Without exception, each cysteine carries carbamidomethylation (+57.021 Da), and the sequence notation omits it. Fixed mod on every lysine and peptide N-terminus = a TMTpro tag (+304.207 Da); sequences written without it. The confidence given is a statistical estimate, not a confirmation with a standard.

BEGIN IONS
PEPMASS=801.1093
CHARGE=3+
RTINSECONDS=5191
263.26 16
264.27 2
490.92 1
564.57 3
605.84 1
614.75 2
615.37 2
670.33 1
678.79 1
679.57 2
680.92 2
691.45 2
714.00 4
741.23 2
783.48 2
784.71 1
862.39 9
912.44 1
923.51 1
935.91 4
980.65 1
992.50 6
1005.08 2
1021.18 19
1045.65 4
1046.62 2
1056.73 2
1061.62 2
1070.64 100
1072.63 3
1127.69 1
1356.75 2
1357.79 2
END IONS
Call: YVNLEGFTQPVAVFLGVPF (confidence 0.90)
Modified residues: only the fixed ones
Elemental formula: C111[13C]7H174N22[15N]2O29
Calculated monoisotopic mass: 2400.3054 Da
Share of listed intensity explained: 23%
Species: Mus musculus
Termini: one end was not made by the enzyme
Order not shown by the fragments: Y1-F7, T8-Q9, P10-V13, G16-V17, P18-F19
Peaks accounted for:
- y2, 263.26
- b7^2, 564.57
- b13^2, 862.39
- b14^2, 935.91
- b15^2, 992.50
- y10, 1045.65
- y10 isotope, 1046.62
- b7, 1127.69
- b9, 1356.75
- b9 isotope, 1357.79

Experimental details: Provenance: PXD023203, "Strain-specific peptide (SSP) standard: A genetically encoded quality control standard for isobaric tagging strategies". Source species: Mus musculus. Conditions of this sample: material: liver; mixed channels: liver from 8 mouse strains (129S1/SvImJ, A/J, C57BL/6J, CAST/EiJ, NOD/ShiLtJ, NZO/HlLtJ, PWK/PhJ, WSB/EiJ). Protein cleavage by trypsin. MS/MS on Orbitrap Eclipse, fragmentation by CID. Fragment tolerance: 0.5 m/z.